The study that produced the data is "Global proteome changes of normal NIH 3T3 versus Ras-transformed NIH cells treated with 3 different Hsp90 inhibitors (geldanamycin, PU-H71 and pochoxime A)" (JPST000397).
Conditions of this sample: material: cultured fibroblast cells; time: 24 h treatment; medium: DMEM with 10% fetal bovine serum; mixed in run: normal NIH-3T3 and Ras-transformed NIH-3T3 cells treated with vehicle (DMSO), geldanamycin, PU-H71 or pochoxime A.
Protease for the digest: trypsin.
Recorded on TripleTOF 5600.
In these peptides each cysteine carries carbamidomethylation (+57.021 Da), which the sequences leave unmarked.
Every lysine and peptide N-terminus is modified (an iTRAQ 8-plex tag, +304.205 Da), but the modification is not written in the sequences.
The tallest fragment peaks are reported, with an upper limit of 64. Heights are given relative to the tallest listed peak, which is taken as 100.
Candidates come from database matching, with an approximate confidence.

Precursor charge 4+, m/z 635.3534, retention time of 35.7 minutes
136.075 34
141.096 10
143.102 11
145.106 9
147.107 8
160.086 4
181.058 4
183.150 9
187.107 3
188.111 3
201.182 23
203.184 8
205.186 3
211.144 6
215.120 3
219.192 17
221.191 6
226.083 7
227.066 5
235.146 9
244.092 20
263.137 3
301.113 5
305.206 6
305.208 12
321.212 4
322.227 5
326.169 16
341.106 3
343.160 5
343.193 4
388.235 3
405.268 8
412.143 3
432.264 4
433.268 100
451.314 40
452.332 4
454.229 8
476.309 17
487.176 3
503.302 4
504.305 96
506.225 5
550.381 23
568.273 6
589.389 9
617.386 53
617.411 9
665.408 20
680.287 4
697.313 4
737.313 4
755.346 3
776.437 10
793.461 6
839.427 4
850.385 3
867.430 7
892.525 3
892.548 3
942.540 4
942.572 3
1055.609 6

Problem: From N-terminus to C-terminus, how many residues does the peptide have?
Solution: The peptide is 17 residues long.

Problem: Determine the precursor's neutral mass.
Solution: The calculation (m/z − 1.00728) × 4 returns 2537.384 Da.

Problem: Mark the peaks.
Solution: y_1 +K (451.314), y_2 +V (550.381), y_3 +D (665.408), y_4 +Q (793.461), y_5 +V (892.548), y_6 +Y (1055.609), b_1 +Q (433.268), b_2 +A (504.305), b_3 +I (617.386), b_6 +PLD (942.540), y_4-NH3 (776.437), y_4-H2O^2 (388.235), a_1 (405.268), a_2 (476.309), a_3 (589.389), int(IP) (211.144), int(DQ) (244.092), int(YV) (263.137), int(NEG) (301.113), int(PLD) (326.169), int(VQD) (343.160), int(PLDQ) (454.229), int(DQNE) (487.176), int(PLDQNE) (697.313), immonium Y (136.075), cleaved tag (305.208)

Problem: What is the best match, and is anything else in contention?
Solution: QAIPLDQNEGIYVQDVK
Confidence: very strong
Not ruled out: -

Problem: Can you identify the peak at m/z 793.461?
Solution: The peak at m/z 793.461 is y_4: the last 4 residues (QDVK), charge 1+.

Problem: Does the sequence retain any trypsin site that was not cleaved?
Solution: None were missed.